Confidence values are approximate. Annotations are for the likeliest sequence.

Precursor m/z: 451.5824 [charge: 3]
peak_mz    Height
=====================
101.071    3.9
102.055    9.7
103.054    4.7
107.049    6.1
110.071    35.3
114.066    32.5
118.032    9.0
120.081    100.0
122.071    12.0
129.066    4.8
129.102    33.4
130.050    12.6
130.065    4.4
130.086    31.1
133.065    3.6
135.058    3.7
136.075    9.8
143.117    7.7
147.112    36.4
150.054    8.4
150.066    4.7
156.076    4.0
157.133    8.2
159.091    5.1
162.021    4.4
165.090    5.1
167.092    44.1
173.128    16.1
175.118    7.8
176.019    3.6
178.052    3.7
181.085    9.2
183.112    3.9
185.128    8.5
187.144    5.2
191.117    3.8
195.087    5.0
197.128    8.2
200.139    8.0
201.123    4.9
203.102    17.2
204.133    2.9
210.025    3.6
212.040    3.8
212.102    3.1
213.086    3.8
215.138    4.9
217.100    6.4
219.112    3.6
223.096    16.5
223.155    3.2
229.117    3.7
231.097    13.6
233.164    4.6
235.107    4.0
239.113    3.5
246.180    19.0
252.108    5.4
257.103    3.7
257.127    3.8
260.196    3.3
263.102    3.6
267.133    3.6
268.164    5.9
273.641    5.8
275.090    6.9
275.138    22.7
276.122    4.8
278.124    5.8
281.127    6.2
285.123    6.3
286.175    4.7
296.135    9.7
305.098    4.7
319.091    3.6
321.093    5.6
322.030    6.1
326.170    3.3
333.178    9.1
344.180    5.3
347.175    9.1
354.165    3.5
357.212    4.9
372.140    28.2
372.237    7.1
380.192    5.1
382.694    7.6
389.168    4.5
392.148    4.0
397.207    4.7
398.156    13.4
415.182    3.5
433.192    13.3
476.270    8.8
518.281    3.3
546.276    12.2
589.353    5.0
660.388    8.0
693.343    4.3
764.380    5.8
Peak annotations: 147.112 (y1), 246.180 (y2), 476.270 (y4), 589.353 (y5), 660.388 (y6), 296.135 (b2), 433.192 (b3), 217.100 (b3(2+)), 546.276 (b4), 273.641 (b4(2+)), 693.343 (b5), 347.175 (b5(2+)), 764.380 (b6), 382.694 (b6(2+)), 129.102 (y1-H2O), 130.086 (y1-NH3), 357.212 (y3-H2O), 286.175 (y5-H2O(2+)), 278.124 (b2-H2O), 415.182 (b3-H2O), 167.092 (a1), 518.281 (a4), 157.133 (internal-AL-CO), 185.128 (internal-AL), 187.144 (internal-LT-CO), 191.117 (internal-FA-CO), 197.128 (internal-LT-H2O), 201.123 (internal-EV-CO), 203.102 (internal-TE-CO), 213.086 (internal-TE-H2O), 215.138 (internal-LT), 219.112 (internal-FA), 229.117 (internal-EV), 231.097 (internal-TE), 239.113 (internal-TH), 326.170 (internal-LTE-H2O), 344.180 (internal-LTE), 102.055 (imm. E), 110.071 (imm. H), 120.081 (imm. F)
Peptide: H[+57.0215]THLFALTEVK
Probability correct: 45%
Alternatives: [+57.0215]-HTHLFALTEVK, probability 40%
The peaks do not settle the modification site.

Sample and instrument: The sample is from Rattus norvegicus. Experimental condition: method: nanoLC-MS/MS, data-dependent acquisition, label-free. Cleavage enzyme: trypsin.